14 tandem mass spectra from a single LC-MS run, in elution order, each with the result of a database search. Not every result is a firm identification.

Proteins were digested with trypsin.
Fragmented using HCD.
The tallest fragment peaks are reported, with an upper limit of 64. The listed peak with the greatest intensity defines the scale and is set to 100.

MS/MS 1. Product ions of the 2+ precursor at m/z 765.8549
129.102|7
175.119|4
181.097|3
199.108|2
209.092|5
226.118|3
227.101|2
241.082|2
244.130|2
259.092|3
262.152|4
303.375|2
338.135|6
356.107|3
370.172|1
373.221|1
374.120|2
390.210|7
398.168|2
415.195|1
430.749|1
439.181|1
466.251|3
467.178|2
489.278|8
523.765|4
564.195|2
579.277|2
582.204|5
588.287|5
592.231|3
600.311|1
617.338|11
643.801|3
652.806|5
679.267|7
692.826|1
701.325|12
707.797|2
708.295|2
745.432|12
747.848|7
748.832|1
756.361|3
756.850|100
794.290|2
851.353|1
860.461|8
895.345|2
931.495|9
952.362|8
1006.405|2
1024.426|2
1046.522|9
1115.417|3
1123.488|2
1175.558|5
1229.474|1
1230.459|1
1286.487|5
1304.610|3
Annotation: 175.12: y1, 262.15: y2, 390.21: y3, 489.28: y4, 617.34: y5, 745.43: y6, 373.22: y6++, 860.46: y7, 931.50: y8, 466.25: y8++, 1046.52: y9, 523.77: y9++, 1175.56: y10, 588.29: y10++, 1304.61: y11, 652.81: y11++, 227.10: b2, 600.31: y5-NH3, 579.28: y10-H2O++, 643.80: y11-H2O++, 692.83: y12-NH3++, 209.09: b2-H2O, 338.14: b3-H2O, 467.18: b4-H2O, 582.20: b5-H2O, 1024.43: b9-H2O, 1123.49: b10-H2O, 199.11: a2, 756.85: precursor-H2O++, 241.08: EE-H2O internal, 244.13: DK internal, 259.09: EE internal, 356.11: EED-H2O internal, 374.12: EED internal
Match: EPEEDADKQVQSR 99%

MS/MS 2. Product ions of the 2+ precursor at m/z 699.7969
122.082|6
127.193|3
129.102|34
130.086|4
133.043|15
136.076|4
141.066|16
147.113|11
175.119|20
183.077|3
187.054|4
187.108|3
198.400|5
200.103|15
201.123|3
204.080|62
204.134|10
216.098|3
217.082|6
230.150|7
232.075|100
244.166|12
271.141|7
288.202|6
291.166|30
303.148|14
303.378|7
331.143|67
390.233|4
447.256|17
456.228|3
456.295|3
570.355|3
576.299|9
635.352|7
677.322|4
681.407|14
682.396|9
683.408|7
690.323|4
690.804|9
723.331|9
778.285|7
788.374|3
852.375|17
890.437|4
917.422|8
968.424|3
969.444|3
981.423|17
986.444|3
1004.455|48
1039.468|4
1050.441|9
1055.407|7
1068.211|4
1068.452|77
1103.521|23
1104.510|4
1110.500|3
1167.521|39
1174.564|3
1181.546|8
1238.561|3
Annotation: 147.11: y1, 204.13: y2, 291.17: y3, 390.23: y4, 447.26: y5, 576.30: y6, 723.33: y7, 852.38: y8, 981.42: y9, 1068.45: y10, 1167.52: y11, 1238.56: y12, 232.08: b2, 331.14: b3, 129.10: y1-H2O, 130.09: y1-NH3, 187.11: y2-NH3, 788.37: y8-CH4SO, 917.42: y9-CH4SO, 1004.46: y10-CH4SO, 1050.44: y10-H2O, 1103.52: y11-CH4SO, 1174.56: y12-CH4SO, 133.04: a1, 204.08: a2, 303.15: a3, 217.08: SE internal
Match: C(+57.02)AVSEEM(+15.99)EGVSGK 99%

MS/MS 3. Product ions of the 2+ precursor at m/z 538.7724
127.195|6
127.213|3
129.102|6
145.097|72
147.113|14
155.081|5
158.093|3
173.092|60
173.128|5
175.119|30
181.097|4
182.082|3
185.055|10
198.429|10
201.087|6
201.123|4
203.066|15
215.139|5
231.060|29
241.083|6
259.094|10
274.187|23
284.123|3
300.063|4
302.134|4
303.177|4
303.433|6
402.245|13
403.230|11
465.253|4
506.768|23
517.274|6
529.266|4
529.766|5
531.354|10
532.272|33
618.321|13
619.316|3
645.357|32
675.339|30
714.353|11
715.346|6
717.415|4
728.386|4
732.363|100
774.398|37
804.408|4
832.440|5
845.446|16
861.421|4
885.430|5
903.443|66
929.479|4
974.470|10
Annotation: 175.12: y1, 274.19: y2, 403.23: y3, 532.27: y4, 645.36: y5, 774.40: y6, 903.44: y7, 974.47: y8, 173.09: b2, 302.13: b3, 158.09: y1-NH3, 885.43: y7-H2O, 155.08: b2-H2O, 284.12: b3-H2O, 145.10: a2, 529.27: precursor-H2O++, 201.09: AE internal, 241.08: EE-H2O internal, 259.09: EE internal, 529.77: precursor-H2O++ M+1
Match: TAEEIEEVR as its M+1 isotope 99%

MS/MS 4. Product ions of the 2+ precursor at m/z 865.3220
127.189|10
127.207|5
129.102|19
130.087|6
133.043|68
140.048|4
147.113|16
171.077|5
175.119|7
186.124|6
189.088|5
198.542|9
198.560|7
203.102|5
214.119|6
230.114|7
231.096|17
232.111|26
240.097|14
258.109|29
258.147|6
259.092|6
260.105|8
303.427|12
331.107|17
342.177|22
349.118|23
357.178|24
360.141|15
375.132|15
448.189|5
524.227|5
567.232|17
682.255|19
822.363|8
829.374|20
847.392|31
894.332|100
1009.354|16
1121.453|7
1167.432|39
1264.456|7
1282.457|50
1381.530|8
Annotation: 147.11: y1, 567.23: y4, 682.26: y5, 894.33: y7, 1009.35: y8, 1167.43: y10, 1282.46: y11, 1381.53: y12, 189.09: b2, 349.12: b3, 448.19: b4, 129.10: y1-H2O, 130.09: y1-NH3, 258.15: y2-H2O, 1264.46: y11-H2O, 171.08: b2-H2O, 331.11: b3-H2O, 232.11: C(+57.02)V-CO internal, 260.11: C(+57.02)V internal, 375.13: C(+57.02)VN(+0.98) internal, 133.04: C(cam) immonium
Match: TSC(+57.02)VN(+0.98)GTDPDDC(+57.02)MEK 90%

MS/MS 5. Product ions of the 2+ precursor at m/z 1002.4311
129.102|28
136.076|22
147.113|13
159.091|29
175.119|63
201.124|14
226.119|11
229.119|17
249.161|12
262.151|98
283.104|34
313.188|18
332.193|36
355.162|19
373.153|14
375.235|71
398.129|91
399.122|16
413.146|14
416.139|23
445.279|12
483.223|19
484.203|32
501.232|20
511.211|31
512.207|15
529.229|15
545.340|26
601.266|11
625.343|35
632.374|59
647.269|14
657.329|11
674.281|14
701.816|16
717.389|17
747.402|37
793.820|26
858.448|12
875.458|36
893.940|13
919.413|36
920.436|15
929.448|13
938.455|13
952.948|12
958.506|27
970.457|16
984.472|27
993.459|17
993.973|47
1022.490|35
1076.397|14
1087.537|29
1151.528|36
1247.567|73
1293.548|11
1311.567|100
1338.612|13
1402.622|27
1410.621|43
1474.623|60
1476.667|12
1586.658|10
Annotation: 147.11: y1, 919.41: y8, 1402.62: y12, 701.82: y12++, 229.12: b2, 601.27: b5, 129.10: y1-H2O, 984.47: y9-CH4SO, 201.12: a2, 159.09: W immonium
Match: VEWADPQEEPNDEVM(+15.99)AK as its M+1 isotope 45%

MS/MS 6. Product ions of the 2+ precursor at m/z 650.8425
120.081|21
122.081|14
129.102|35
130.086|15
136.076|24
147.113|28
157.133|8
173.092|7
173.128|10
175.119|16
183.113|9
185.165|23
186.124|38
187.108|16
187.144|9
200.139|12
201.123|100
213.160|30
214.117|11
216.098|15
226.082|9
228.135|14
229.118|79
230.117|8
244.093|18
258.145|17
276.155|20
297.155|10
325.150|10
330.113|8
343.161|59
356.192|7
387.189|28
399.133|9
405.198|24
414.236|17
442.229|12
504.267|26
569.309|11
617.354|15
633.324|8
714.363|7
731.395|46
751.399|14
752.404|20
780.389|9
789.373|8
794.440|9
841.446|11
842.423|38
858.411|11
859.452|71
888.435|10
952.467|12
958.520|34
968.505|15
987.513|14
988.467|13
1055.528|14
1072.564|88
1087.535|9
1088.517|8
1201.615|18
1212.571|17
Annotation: nothing assigned
Match: no peptide assigned

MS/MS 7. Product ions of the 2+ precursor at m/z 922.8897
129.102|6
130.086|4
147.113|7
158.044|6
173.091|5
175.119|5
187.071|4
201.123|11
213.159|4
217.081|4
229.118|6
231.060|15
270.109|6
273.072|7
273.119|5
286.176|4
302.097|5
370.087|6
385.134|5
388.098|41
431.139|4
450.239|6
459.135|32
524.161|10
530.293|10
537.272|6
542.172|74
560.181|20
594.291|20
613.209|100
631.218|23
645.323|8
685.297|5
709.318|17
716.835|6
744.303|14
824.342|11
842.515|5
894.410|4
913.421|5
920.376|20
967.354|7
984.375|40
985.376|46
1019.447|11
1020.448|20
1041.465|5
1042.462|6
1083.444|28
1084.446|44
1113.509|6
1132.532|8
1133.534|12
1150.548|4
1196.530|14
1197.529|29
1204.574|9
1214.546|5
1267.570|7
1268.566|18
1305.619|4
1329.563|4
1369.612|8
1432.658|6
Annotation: 175.12: y1, 685.30: y5, 913.42: y7, 1042.46: y8, 1113.51: y9, 1214.55: y10, 1329.56: y11, 229.12: b2, 1150.55: y10-CH4SO, 1196.53: y10-H2O, 1197.53: y10-NH3, 201.12: a2
Match: EVADTDTAEQ(+0.98)VM(+15.99)ESFR 75%

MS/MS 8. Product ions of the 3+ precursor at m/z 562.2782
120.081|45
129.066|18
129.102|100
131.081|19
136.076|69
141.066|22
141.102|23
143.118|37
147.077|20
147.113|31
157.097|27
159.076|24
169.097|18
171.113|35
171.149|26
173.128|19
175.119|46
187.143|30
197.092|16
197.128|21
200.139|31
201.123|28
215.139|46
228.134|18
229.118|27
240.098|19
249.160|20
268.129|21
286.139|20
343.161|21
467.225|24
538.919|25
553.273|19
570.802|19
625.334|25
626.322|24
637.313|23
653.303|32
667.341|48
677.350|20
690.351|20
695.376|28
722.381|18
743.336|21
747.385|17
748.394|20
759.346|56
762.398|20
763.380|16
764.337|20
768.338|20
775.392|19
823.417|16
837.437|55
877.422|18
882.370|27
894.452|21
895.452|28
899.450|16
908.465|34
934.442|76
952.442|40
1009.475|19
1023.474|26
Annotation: 175.12: y1, 762.40: y6, 899.45: y7, 570.80: y9++, 763.38: y12++, 159.08: b2, 626.32: y10-NH3++, 690.35: y11-NH3++, 141.07: b2-H2O, 131.08: a2
Match: GTEQQIQHAQQM(+15.99)IR as its M+1 isotope 60%

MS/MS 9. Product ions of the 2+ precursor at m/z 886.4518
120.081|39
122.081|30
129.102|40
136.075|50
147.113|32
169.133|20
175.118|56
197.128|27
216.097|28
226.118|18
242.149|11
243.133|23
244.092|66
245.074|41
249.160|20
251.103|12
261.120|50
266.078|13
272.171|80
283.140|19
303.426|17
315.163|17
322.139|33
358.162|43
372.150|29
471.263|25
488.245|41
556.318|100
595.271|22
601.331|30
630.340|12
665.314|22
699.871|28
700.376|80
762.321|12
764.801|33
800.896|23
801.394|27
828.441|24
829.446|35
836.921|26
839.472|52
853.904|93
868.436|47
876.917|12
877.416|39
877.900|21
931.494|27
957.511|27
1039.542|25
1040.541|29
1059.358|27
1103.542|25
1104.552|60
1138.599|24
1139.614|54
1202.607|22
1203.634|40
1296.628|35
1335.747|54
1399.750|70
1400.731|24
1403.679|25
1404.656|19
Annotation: 147.11: y1, 1104.55: y9, 1203.63: y10, 1399.75: y12, 700.38: y12++, 244.09: b3, 372.15: b4, 129.10: y1-H2O, 242.15: y2-H2O, 243.13: y2-NH3, 828.44: y7-NH3, 216.10: a3, 829.45: y7-NH3 M+1
Match: AGDQPVVMQNLKTEP(+15.99)K as its M+1 isotope 50%

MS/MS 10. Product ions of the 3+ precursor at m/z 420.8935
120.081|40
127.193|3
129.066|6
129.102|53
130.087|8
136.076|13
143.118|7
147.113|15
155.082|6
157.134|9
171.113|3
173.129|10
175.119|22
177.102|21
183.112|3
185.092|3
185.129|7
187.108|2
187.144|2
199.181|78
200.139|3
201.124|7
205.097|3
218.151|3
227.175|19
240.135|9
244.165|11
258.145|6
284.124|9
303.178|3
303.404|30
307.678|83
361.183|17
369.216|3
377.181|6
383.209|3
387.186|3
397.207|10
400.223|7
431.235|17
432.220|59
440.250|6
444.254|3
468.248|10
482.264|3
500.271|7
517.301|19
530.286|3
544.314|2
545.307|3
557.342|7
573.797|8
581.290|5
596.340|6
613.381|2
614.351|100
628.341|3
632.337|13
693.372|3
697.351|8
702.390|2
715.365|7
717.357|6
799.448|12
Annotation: 175.12: y1, 361.18: y3, 432.22: y4, 545.31: y5, 632.34: y6, 258.15: b2, 387.19: b3, 500.27: b4, 715.37: b6, 240.14: b2-H2O, 185.09: b3-H2O++, 482.26: b4-H2O, 697.35: b6-H2O
Match: KEELQSIAGER as its M+1 isotope 99%

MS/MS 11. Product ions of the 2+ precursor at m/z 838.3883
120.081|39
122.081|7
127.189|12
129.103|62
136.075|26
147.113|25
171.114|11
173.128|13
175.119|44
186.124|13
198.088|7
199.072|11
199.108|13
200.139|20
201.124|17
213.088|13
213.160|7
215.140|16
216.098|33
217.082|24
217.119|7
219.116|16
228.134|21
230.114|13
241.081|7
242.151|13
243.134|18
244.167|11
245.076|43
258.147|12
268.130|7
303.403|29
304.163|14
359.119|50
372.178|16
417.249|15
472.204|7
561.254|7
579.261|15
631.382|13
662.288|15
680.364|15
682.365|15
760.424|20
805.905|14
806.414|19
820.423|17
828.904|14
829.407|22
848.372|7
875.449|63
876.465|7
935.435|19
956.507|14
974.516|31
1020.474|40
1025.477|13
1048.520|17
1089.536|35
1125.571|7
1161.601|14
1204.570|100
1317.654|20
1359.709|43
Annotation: 175.12: y1, 304.16: y2, 417.25: y3, 631.38: y5, 760.42: y6, 875.45: y7, 974.52: y8, 1089.54: y9, 1204.57: y10, 1317.65: y11, 245.08: b2, 359.12: b3, 472.20: b4, 956.51: y8-H2O, 217.08: a2
Match: DENLDDVDETLIER 99%

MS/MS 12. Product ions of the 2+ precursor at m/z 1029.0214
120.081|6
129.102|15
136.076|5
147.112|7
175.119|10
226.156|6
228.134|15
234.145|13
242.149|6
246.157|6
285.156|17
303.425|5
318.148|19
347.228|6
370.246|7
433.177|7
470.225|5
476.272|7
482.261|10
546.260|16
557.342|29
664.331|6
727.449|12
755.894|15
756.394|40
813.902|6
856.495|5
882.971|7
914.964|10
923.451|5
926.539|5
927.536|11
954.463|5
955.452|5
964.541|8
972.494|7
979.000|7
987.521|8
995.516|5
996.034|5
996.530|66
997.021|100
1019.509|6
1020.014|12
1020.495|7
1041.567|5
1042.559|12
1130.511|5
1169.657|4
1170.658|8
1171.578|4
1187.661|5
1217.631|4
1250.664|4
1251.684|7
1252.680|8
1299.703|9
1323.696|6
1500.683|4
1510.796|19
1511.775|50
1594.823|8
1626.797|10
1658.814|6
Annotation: 175.12: y1, 246.16: y2, 557.34: y5, 727.45: y7, 856.50: y8, 927.54: y9, 1042.56: y10, 1170.66: y11, 1299.70: y12, 1019.51: precursor-NH3++, 1020.01: precursor-NH3++ M+1
Match: LGMIDPEEKDAEGLPLTAR as its M+2 isotope 90%

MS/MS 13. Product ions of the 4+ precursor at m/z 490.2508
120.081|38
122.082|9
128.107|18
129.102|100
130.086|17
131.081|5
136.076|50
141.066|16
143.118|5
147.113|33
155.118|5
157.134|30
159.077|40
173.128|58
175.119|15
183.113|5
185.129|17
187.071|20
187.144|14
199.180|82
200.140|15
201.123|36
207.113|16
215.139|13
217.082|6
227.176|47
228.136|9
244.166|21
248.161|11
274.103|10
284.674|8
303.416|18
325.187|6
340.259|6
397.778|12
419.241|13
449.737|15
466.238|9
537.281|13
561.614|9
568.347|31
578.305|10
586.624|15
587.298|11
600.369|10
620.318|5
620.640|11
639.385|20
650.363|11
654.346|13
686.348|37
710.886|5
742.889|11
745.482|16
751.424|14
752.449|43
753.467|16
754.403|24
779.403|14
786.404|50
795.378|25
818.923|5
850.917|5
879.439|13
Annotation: nothing assigned
Match: unidentified

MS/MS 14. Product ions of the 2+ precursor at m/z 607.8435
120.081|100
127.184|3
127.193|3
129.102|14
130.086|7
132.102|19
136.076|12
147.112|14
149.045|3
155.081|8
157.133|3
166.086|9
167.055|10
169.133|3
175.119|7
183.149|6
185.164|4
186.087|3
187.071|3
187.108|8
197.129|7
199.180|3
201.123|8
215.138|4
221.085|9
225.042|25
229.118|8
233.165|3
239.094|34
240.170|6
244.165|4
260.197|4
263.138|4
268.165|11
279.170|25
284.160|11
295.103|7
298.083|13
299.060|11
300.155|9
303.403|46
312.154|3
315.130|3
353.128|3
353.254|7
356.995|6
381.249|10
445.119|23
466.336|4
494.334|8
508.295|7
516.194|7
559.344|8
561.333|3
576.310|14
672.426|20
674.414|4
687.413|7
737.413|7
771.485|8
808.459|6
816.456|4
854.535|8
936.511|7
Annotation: 132.10: y1, 279.17: y2, 155.08: b2, 268.17: b3, 381.25: b4, 494.33: b5, 737.41: b7, 808.46: b8, 936.51: b9, 240.17: a3, 353.25: a4, 466.34: a5, 315.13: QDA internal, 120.08: F immonium
Match: GPILLQDAQFL 99%